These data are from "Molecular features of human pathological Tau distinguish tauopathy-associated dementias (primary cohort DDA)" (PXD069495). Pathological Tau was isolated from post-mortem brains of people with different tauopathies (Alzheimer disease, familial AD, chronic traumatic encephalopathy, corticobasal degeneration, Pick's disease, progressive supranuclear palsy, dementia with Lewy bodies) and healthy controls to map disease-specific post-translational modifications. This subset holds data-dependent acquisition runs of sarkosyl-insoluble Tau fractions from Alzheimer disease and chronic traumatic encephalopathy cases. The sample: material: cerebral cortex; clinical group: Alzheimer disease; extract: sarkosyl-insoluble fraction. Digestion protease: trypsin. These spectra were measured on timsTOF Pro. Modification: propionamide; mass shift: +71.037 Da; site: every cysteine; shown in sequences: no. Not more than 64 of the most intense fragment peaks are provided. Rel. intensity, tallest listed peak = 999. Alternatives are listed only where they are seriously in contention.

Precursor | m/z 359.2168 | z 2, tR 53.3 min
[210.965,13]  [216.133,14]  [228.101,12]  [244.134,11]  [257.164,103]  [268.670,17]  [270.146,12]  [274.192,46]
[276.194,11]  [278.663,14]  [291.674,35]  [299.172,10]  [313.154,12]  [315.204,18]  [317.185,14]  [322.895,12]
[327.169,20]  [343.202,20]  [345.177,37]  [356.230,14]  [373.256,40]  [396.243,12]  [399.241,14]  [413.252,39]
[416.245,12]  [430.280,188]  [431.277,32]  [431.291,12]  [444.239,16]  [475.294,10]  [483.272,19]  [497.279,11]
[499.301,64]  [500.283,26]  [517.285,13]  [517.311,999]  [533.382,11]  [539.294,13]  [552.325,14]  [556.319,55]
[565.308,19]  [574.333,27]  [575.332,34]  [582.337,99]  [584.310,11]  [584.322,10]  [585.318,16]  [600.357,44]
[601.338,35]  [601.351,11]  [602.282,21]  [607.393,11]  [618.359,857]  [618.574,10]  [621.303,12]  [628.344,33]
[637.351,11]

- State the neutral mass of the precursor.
  716.419 Da; that is (m/z − 1.00728) times 2.

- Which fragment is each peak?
  274.192 y2+; 373.256 y3+; 430.280 y4+; 517.311 y5+; 618.359 y6+; 345.177 b4+; 444.239 b5+; 257.164 y2-NH3+; 356.230 y3-NH3+; 413.252 y4-NH3+; 499.301 y5-H2O+; 500.283 y5-NH3+; 600.357 y6-H2O+; 601.338 y6-NH3+; 270.146 b3-H2O+; 327.169 b4-H2O+; 317.185 a4+

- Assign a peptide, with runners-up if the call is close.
  VTSGVVR
Estimated probability: 99%

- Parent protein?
  Gamma-synuclein (SNCG, O76070), residues 90 to 96.

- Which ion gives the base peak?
  m/z 517.311 is y5+: the last 5 residues (SGVVR), charge 1+.

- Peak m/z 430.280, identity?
  The identity of the m/z 430.280 peak is y4+: the last 4 residues (GVVR), charge 1+.

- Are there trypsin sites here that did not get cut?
  No, none.